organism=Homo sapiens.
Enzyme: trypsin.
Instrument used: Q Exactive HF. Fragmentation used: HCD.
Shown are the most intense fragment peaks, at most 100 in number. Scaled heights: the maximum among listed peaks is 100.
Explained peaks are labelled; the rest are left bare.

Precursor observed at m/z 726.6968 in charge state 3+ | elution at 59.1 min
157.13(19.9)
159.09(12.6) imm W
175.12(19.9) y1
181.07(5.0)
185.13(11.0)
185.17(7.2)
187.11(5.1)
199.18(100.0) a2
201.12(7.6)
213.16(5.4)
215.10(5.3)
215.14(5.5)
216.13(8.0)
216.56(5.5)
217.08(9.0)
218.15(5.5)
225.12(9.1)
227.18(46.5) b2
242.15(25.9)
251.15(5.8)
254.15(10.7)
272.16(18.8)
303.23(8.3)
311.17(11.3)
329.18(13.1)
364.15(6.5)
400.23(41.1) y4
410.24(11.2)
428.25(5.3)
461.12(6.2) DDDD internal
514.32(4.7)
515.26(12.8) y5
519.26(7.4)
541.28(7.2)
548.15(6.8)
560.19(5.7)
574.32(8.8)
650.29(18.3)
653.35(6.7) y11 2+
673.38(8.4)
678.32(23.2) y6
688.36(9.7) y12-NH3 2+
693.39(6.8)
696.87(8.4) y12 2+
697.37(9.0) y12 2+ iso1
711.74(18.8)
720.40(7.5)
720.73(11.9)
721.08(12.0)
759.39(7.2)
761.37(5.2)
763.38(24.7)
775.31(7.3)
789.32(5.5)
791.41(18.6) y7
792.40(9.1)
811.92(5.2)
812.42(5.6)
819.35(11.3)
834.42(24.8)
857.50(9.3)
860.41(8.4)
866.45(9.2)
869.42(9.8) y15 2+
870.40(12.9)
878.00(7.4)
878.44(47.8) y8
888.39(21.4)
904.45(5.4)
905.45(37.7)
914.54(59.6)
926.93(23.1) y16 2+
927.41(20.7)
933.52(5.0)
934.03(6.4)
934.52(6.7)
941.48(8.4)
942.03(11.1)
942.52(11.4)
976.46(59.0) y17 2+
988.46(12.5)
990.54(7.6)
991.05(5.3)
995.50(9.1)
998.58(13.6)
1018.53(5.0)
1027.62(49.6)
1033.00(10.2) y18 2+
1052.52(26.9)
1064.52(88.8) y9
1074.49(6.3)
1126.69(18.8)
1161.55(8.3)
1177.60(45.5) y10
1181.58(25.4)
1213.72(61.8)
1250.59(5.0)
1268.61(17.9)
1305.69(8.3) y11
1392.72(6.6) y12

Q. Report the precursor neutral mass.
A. Computed: 2177.069 Da. Method: (m/z − 1.00728) × 3.

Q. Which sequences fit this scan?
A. IIVDDDDSKIWSLYDAGPR
Probability: 0.99
Not ruled out: none close

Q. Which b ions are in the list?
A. b2.

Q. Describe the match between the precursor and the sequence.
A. Theory gives m/z 726.6953; the error is then +2.1 ppm.

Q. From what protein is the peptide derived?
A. Maspardin (SPG21, Q9NZD8), residues 22 to 40.

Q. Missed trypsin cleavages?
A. It contains 1, located after K9.